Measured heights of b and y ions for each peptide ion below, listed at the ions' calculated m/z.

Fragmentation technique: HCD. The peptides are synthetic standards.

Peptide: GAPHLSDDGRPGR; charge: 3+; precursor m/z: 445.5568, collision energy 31
[129.066,44](b2) [165.100,12](y3^2+) [175.119,35](y1) [226.119,14](b3) [232.140,12](y2)
[271.662,1000](y5^2+) [329.175,243](y6^2+) [363.178,42](b4) [386.688,17](y7^2+) [430.204,314](y8^2+)
[476.262,33](b5) [486.746,899](y9^2+) [542.316,37](y5) [555.276,468](y10^2+) [603.802,234](y11^2+)
[639.321,8](y12^2+) [657.343,18](y6) [678.321,15](b7) [793.348,40](b8) [859.402,21](y8)
[972.486,14](y9)

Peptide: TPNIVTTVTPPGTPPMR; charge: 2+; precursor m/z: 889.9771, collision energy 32
[175.119,53](y1) [199.108,237](b2) [313.151,248](b3) [426.235,469](b4) [500.265,178](y4)
[525.303,230](b5) [601.313,29](y5) [626.351,54](b6) [658.334,30](y6) [755.387,45](y7)
[852.440,925](y8) [953.487,726](y9) [1052.556,277](y10) [1153.603,366](y11) [1254.651,1000](y12)
[1353.719,676](y13) [1466.804,72](y14) [1580.846,78](y15)

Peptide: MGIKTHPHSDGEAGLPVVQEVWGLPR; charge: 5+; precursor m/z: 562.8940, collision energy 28
[175.119,28](y1) [272.172,100](y2) [314.682,80](y5^2+) [385.256,33](y3) [430.868,14](b12^3+)
[442.277,438](y4) [454.547,41](b13^3+) [473.554,27](b14^3+) [511.249,22](b15^3+) [542.301,51](y9^2+)
[543.600,34](b16^3+) [576.623,17](b17^3+) [581.277,24](b11^2+) [609.645,17](b18^3+) [628.357,590](y5)
[640.362,392](y11^2+) [645.798,142](b12^2+) [668.355,43](b6) [681.317,60](b13^2+) [695.346,65](b20^3+)
[709.828,1000](b14^2+) [727.425,58](y6) [760.933,45](y14^2+) [766.370,532](b15^2+) [856.468,46](y7)
[864.430,175](b17^2+) [913.965,74](b18^2+) [984.526,65](y8) [1083.595,77](y9)

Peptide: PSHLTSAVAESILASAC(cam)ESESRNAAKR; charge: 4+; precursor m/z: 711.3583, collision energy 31
[175.119,97](y1) [185.092,33](b2) [303.214,18](y2) [347.680,24](b7^2+) [383.199,23](y10^3+)
[397.214,77](b8^2+) [432.732,89](b9^2+) [435.235,22](b4) [497.254,133](b10^2+) [509.773,50](y9^2+)
[536.283,25](b5) [540.770,181](b11^2+) [550.606,24](y15^3+) [574.294,53](y10^2+) [588.300,118](y16^3+)
[597.312,57](b12^2+) [653.854,28](b13^2+) [654.310,160](y11^2+) [689.828,165](y12^2+) [694.352,148](b7)
[733.344,606](y13^2+) [768.863,944](y14^2+) [793.420,163](b8) [825.405,1000](y15^2+) [848.422,24](b17^2+)
[864.457,94](b9) [881.947,130](y16^2+) [925.463,157](y17^2+) [989.984,58](y18^2+) [993.500,56](b10)
[1025.503,41](y19^2+) [1080.532,86](b11) [1193.616,40](b12)

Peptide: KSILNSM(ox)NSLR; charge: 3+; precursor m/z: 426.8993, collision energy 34
[175.119,877](y1) [216.134,56](b2) [221.655,13](b4^2+) [288.203,273](y2) [318.660,30](y5^2+)
[322.192,53](b6^2+) [329.218,204](b3) [362.176,45](y6^2+) [375.235,465](y3) [419.198,14](y7^2+)
[442.302,212](b4) [489.278,1000](y4) [532.282,14](y9^2+) [556.345,93](b5) [636.313,78](y5)
[643.377,88](b6) [723.345,55](y6) [790.413,18](b7) [837.388,15](y7)

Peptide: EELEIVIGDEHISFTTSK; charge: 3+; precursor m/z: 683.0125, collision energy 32
[147.113,203](y1) [234.145,235](y2) [259.092,572](b2) [335.193,113](y3) [372.177,107](b3)
[436.240,181](y4) [460.745,210](y8^2+) [501.219,82](b4) [525.267,105](y9^2+) [582.780,77](y10^2+)
[611.291,907](y11^2+) [667.833,1000](y12^2+) [670.341,491](y6) [717.367,770](y13^2+) [773.909,354](y14^2+)
[783.425,367](y7) [838.430,196](y15^2+) [920.484,271](y8) [1049.526,119](y9) [1164.553,97](y10)
[1221.575,523](y11) [1334.659,216](y12)

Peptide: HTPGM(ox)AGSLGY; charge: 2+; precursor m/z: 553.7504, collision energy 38
[182.081,1000](y1) [239.103,652](y2) [270.615,276](b5^2+) [306.134,167](b6^2+) [334.645,90](b7^2+)
[352.187,38](y3) [378.161,52](b8^2+) [393.188,133](b4) [540.224,318](b5) [567.277,11](y6)
[611.261,86](b6) [668.282,117](b7) [755.314,258](b8) [868.387,42](y9) [868.398,42](b9)
[925.420,50](b10)

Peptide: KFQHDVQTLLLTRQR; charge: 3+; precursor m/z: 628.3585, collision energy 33
[175.119,346](y1) [276.171,113](b2) [303.178,66](y2) [337.209,23](y5^2+) [378.195,19](b6^2+)
[393.751,17](y6^2+) [404.229,106](b3) [442.225,38](b7^2+) [492.749,75](b8^2+) [500.817,55](y8^2+)
[541.288,67](b4) [549.291,42](b9^2+) [560.326,26](y4) [564.846,116](y9^2+) [605.833,22](b10^2+)
[614.380,611](y10^2+) [662.375,16](b11^2+) [671.894,615](y11^2+) [673.410,78](y5) [740.423,1000](y12^2+)
[755.383,25](b6) [786.494,37](y6) [790.949,22](b13^2+) [804.452,691](y13^2+) [877.987,590](y14^2+)
[899.578,23](y7) [1000.626,24](y8) [1227.753,17](y10)

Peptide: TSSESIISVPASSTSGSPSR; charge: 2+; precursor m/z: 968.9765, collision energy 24
[175.119,3](y1) [189.087,3](b2) [359.204,32](y3) [405.162,12](b4) [446.236,6](y4)
[492.194,17](b5) [503.257,7](y5) [517.249,3](y11^2+) [590.289,8](y6) [605.278,71](b6)
[666.841,2](y14^2+) [691.337,8](y7) [718.362,62](b7) [778.369,16](y8) [805.394,23](b8)
[865.401,15](y9) [874.937,3](y18^2+) [904.462,35](b9) [936.438,11](y10) [1033.491,1000](y11)
[1132.559,98](y12) [1219.591,285](y13) [1332.675,187](y14) [1445.759,25](y15) [1532.792,14](y16)
[1578.749,4](b17)